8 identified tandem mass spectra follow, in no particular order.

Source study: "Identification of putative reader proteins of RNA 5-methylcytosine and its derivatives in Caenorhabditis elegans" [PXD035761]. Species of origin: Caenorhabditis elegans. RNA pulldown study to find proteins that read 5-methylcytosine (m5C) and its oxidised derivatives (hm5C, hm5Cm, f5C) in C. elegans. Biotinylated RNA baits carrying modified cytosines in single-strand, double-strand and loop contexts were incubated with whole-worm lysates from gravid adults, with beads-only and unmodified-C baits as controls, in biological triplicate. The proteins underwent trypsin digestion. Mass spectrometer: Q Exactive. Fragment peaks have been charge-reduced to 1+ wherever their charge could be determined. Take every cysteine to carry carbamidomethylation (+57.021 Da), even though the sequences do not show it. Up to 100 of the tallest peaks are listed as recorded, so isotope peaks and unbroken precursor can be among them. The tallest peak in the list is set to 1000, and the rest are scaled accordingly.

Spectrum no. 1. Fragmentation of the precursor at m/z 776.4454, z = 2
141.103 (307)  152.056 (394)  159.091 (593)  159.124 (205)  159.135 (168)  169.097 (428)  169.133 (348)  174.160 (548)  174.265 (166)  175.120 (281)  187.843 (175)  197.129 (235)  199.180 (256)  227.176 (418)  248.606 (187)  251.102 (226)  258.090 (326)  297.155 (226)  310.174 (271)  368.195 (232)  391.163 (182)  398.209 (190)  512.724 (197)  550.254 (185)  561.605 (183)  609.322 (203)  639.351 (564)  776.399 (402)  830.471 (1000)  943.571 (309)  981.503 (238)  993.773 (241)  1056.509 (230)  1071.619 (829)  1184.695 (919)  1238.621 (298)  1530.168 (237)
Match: APAQLQITAEQLLR, 0.90
Matched intensity: 37%
Residues whose order the peaks leave open: A1-P2, A3-Q4, T8-L13
Peak identities: 141.103 a2; 169.097 b2; 175.120 y1; 297.155 internal-PAQ; 368.195 b4; 830.471 y7; 943.571 y8; 1071.619 y9; 1184.695 y10

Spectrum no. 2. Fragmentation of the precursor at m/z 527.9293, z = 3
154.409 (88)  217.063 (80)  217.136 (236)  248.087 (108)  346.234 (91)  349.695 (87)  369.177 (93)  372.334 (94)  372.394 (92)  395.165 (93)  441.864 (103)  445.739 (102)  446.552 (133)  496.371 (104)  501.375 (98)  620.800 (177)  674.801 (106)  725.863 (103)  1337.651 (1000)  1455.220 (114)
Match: MLPFERFEEVER, 0.90
Matched intensity: 53%
Residues whose order the peaks leave open: F4-R12
Peak identities: 217.136 a2; 446.552 y10 3+; 620.800 y9 2+; 725.863 y11 2+; 1337.651 y10

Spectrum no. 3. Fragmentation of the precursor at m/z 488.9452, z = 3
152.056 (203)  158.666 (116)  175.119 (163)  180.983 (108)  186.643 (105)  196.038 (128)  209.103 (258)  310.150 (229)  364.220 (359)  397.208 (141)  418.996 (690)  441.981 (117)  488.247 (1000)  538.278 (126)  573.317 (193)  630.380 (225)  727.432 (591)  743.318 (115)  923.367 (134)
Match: AHTPIAFPGELLAK, 0.90
Matched intensity: 40%
Residues whose order the peaks leave open: A1-H2, P4-F7, G9-K14
Peak identities: 209.103 b2; 310.150 b3; 364.220 y7 2+; 397.208 internal-PGEL; 573.317 b6-H2O; 630.380 y6; 727.432 y7

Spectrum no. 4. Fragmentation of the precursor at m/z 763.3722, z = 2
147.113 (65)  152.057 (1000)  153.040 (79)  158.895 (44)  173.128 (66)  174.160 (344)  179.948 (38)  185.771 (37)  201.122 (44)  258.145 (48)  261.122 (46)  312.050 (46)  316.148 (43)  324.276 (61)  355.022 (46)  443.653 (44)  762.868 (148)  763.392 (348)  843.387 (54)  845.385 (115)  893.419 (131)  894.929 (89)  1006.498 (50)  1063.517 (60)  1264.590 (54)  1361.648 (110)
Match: ISDFGLSVNESETK, 0.90
Matched intensity: 16%
Residues whose order the peaks leave open: I1-S2, S7-T13
Peak identities: 147.113 y1; 173.128 a2; 201.122 b2; 258.145 internal-GLS; 316.148 b3; 893.419 y8; 1006.498 y9; 1063.517 y10

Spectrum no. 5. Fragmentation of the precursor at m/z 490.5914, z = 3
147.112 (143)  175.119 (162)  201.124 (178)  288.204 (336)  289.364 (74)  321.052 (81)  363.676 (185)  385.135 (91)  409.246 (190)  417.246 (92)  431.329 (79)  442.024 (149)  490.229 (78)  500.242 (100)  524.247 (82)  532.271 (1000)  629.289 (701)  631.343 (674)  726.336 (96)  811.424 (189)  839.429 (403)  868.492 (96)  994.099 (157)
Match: DDRIEPLVDELR, 0.99
Matched intensity: 70%
Residues whose order the peaks leave open: D1-I4
Peak identities: 175.119 y1; 288.204 y2; 363.676 b6 2+; 417.246 y3; 500.242 b4; 532.271 y4; 629.289 b5; 631.343 y5; 726.336 b6; 839.429 b7

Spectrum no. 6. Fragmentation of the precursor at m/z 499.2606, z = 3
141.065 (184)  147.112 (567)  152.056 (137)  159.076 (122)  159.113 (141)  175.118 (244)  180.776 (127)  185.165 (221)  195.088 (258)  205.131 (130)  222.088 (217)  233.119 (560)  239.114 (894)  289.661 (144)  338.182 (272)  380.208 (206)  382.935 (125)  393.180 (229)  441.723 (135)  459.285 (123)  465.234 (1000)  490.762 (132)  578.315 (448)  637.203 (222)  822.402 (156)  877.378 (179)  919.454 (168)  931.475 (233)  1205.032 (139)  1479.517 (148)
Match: RHGNLPTVDIMDK, 0.90
Matched intensity: 41%
Residues whose order the peaks leave open: R1-N4, P6-I10, M11-D12
Peak identities: 147.112 y1; 195.088 internal-HG; 233.119 b4 2+; 289.661 b5 2+; 393.180 y3; 465.234 b4; 578.315 b5

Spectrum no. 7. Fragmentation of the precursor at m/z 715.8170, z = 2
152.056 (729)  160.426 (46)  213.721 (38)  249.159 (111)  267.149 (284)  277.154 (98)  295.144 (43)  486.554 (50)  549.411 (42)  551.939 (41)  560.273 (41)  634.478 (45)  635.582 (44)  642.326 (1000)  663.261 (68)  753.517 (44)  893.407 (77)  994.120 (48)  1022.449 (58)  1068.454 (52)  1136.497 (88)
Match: FFNECDQELTK, 0.90
Matched intensity: 18%
Residues whose order the peaks leave open: C5-K11
Peak identities: 267.149 a2; 295.144 b2; 893.407 y7; 1022.449 y8; 1136.497 y9

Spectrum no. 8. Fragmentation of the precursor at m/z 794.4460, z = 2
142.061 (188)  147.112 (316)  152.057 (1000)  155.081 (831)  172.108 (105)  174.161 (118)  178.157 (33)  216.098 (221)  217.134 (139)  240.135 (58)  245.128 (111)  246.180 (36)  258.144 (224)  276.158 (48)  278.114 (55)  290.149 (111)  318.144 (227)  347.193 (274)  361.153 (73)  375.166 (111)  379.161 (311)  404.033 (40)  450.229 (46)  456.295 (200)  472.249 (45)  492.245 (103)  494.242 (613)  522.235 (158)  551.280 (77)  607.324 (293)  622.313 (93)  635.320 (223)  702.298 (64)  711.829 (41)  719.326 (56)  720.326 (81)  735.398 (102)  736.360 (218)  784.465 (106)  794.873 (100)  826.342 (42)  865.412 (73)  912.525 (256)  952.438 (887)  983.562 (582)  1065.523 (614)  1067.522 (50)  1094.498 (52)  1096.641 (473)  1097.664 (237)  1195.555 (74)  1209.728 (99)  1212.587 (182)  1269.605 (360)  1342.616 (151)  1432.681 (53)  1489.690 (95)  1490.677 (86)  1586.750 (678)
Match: NTYIIAQTVQPLAR, 0.99
Matched intensity: 20%
Residues whose order the peaks leave open: N1-T2, T8-Q10, P11-R14
Peak identities: 216.098 b2; 361.153 b3-H2O; 379.161 b3; 456.295 y4; 492.245 b4; 784.465 y7; 912.525 y8; 983.562 y9; 1096.641 y10; 1209.728 y11